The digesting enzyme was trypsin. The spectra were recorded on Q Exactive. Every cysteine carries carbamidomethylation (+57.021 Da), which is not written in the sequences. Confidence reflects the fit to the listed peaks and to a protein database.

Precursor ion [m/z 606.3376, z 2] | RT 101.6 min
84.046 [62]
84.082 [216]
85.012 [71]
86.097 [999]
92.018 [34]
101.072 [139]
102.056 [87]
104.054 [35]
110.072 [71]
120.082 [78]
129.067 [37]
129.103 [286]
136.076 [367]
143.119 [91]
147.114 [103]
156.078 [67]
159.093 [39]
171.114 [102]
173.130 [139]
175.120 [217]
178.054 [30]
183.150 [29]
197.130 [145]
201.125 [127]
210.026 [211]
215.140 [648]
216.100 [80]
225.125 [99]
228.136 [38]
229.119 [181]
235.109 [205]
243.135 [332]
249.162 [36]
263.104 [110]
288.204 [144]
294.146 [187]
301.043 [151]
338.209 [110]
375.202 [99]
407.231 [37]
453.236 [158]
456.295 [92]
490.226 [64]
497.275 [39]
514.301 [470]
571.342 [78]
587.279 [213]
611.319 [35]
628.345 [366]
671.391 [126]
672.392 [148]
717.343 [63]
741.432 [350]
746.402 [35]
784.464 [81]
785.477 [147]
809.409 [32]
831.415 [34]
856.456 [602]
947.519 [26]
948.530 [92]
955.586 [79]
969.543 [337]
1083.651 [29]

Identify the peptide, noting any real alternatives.
ELLDLNPELR
ID confidence: 99%

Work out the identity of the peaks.
84.046 -> E-H2O immonium, 86.097 -> L/I immonium, 102.056 -> a1, 175.120 -> y1, 201.125 -> internal-LD-CO, 215.140 -> a2, 225.125 -> b2-H2O, 228.136 -> internal-LN, 229.119 -> internal-LD, 243.135 -> b2, 288.204 -> y2, 338.209 -> b3-H2O, 453.236 -> b4-H2O, 497.275 -> y4-NH3, 514.301 -> y4, 611.319 -> y5-NH3, 628.345 -> y5, 741.432 -> y6, 856.456 -> y7, 969.543 -> y8

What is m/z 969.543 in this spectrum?
Ion y8 is the peak at m/z 969.543: the last 8 residues (LDLNPELR), charge 1+.

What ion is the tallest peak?
m/z 86.097 is identified as L/I immonium, representing the immonium ion of leucine or isoleucine.